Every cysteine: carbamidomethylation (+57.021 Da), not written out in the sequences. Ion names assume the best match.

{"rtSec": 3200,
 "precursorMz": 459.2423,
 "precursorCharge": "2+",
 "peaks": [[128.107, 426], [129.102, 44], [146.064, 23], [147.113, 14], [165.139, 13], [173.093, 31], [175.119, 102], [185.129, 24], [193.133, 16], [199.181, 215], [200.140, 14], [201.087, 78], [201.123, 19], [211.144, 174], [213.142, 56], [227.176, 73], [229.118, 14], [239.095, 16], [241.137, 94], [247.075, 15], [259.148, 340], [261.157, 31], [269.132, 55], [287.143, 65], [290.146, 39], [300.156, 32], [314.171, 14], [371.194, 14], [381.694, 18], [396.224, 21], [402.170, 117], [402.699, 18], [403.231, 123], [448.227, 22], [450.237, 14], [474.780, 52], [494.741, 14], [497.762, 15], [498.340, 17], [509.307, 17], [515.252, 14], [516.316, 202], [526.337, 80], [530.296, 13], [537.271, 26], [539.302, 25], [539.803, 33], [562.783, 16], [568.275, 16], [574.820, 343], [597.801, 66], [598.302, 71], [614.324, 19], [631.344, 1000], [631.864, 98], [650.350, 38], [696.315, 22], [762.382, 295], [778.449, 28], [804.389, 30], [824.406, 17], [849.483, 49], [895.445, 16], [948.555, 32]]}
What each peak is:
ion	m/z
y5	631.344
a1	128.107
a2	259.148
y6	762.382
int. LL-CO	199.181
y4	516.316
y3	403.231
b3	402.170
y1	175.119
int. LL	227.176
b2	287.143
b2-H2O	269.132
y2	290.146
int. DL-CO	201.123
y6^2	381.694
int. MD	247.075
b4	515.252
int. DL	229.118
precursor-H2O^2	450.237
Suggested sequence: (+42.01)-LMDLLDR
Chance of being right: 99%
Could also be: none
PTMs: acetylation on the N-terminus
Monoisotopic mass: 916.4688 Da
Explained intensity: 62%
Bond coverage: 6 of 6
Protein: Rap1 GTPase-GDP dissociation stimulator 1 (RAP1GDS1, P52306)
Position in protein: 362-368
Protein's organism: Homo sapiens
Precursor neutral mass: 916.470 Da

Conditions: Sample from Homo sapiens. Digestion of the proteins employed trypsin. Fragment ions were generated by HCD.